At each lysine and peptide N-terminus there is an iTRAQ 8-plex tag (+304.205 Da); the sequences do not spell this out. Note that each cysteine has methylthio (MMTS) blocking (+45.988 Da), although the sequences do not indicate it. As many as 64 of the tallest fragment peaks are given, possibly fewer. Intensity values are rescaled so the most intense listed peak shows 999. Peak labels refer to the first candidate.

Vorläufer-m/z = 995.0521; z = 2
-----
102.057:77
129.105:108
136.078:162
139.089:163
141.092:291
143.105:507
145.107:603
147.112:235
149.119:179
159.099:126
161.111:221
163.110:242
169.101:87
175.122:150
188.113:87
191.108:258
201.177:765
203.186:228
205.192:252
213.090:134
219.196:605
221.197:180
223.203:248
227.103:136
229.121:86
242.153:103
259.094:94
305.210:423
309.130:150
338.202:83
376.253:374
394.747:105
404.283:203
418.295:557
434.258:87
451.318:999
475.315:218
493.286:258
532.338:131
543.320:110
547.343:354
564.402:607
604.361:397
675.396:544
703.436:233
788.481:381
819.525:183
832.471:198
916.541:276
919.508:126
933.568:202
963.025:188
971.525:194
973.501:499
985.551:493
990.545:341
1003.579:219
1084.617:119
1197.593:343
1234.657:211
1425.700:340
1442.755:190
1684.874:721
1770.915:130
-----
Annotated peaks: 451.318 is y1 +K; 564.402 is y2 +L; 1442.755 is y10; 418.295 is b1 +L; 547.343 is b2 +E; 604.361 is b3 +G; 703.436 is b4 +V; 832.471 is b5 +E; 919.508 is b6 +S; 1197.593 is b8 +YD; 1425.700 is b10 +ID; 136.078 is Imm-Y; 305.210 is tag ion
Top hit: LEGVESYDIDLK
Posterior probability: 99%
Modified residues: only the fixed ones
Chemical formula: C75[13C]14H145N19[15N]2O29
Cleavages seen: 9 of 11
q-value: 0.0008
Order not shown by the fragments: Y7-D8, I9-D10

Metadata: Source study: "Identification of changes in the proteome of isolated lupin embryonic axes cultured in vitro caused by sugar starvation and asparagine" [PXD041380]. The study covers Lupinus albus and Lupinus mutabilis. Sample details: material: embryonic axes; time: 96 h in vitro culture; medium: Heller medium. The digestion used trypsin. For these measurements the instrument was Q Exactive.